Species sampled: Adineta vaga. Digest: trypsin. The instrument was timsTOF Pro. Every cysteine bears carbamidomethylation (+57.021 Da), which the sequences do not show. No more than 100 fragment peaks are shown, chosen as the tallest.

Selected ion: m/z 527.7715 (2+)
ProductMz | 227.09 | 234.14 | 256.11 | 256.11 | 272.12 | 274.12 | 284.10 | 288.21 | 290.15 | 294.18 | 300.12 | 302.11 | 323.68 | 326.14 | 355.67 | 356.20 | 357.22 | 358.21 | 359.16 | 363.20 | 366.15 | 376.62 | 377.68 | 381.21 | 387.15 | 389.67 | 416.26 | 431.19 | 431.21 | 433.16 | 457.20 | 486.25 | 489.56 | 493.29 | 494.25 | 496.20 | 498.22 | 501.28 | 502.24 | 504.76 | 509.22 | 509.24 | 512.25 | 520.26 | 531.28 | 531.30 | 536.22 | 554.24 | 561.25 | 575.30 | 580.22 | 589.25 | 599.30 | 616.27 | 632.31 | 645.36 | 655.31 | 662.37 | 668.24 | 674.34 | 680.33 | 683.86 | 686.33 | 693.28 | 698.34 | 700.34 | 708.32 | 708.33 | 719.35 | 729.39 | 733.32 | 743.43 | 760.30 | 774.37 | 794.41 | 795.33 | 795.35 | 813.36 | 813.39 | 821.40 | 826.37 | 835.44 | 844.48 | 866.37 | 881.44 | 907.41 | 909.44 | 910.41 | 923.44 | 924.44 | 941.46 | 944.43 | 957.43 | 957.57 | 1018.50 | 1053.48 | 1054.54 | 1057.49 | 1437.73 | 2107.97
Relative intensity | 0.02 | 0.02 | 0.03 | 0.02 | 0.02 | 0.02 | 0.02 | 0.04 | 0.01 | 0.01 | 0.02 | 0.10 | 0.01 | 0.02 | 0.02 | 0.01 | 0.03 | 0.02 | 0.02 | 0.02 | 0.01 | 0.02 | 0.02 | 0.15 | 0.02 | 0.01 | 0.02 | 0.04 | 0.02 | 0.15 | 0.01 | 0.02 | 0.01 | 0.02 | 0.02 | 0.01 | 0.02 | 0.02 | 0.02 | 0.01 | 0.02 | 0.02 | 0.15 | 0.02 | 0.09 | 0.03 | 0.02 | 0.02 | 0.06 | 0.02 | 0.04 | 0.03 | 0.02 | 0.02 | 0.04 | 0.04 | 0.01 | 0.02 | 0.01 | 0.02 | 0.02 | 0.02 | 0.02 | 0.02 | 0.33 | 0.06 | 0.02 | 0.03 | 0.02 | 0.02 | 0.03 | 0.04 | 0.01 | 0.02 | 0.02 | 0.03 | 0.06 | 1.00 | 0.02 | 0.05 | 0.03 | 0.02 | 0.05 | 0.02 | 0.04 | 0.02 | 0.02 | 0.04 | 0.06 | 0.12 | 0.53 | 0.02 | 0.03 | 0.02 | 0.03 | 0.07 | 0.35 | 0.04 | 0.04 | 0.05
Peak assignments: 234.14 -> y2; 274.12 -> internal-DW-CO; 302.11 -> internal-DW; 357.22 -> b3; 363.20 -> y3-H2O; 366.15 -> internal-MFS; 381.21 -> y3; 433.16 -> internal-DWM; 494.25 -> y4-H2O; 512.25 -> y4; 561.25 -> internal-KDWM; 580.22 -> internal-DWMF; 674.34 -> b5; 680.33 -> y5-H2O; 698.34 -> y5; 795.35 -> y6-H2O; 813.36 -> y6; 821.40 -> b6; 923.44 -> y7-H2O; 924.44 -> y7-NH3; 941.46 -> y7; 1054.54 -> precursor
Candidates, best first:
1. LKDWMFSK (0.99)
Chemical formula: C50H75N11O12S
Monoisotopic mass: 1053.5317 Da
Share of listed intensity explained: 64%
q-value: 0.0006
Observed mass: 1053.528 Da
Order not shown by the fragments: S7-K8